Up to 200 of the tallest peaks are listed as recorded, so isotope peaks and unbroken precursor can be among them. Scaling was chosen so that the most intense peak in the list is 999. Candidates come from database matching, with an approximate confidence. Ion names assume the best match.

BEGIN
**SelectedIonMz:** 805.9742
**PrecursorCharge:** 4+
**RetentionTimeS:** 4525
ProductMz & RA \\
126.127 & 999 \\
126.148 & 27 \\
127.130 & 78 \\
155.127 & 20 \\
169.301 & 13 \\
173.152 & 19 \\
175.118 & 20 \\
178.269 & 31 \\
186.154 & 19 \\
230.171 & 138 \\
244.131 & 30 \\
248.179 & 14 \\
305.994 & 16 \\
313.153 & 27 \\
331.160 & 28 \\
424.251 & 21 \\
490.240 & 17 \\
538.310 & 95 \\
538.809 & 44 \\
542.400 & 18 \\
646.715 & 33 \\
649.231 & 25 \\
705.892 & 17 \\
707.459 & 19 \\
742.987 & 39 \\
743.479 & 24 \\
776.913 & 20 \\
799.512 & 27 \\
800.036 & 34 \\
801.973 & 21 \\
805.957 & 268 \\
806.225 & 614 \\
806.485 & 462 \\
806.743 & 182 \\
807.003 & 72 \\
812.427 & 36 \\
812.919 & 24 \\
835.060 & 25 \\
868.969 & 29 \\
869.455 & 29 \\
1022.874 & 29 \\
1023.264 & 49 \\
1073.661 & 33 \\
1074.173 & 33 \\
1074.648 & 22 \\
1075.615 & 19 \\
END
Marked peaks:
175.12,y1 +R
490.24,y4 +NNS
424.25,y5^2 +K[TMT6plex]
1075.62,y7 +VE
538.31,y7^2
776.91,y12^2
812.43,y13^2 +A
868.97,y14^2 +L
244.13,b3 +SGV
331.16,b4 +S
707.46,b10^2
742.99,b11^2 +A
799.51,b12^2 +L
835.06,b13^2 +A
1073.66,b18^2
313.15,b4-H2O
230.17,tag ion
126.13,tag reporter
127.13,tag reporter
538.81,y7^2 isotope
Candidate: SGVSLAALK[TMT6plex]K[TMT6plex]ALAAAGYDVEK[TMT6plex]NNSR (90%)
PTMs: a TMT 6/10/11-plex tag on K9, a TMT 6/10/11-plex tag on K10 and a TMT 6/10/11-plex tag on K21
Matched intensity: 45%
Bond coverage: 10 of 24
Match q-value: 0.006
Stretches of unproven order: S1-V3, L5-K10, A14-D18, V19-E20, N22-S24

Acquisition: Organisms in this study: Homo sapiens and Rattus norvegicus. The digestion used Arg-C. Instrument: Orbitrap Fusion Lumos (fragmentation by HCD).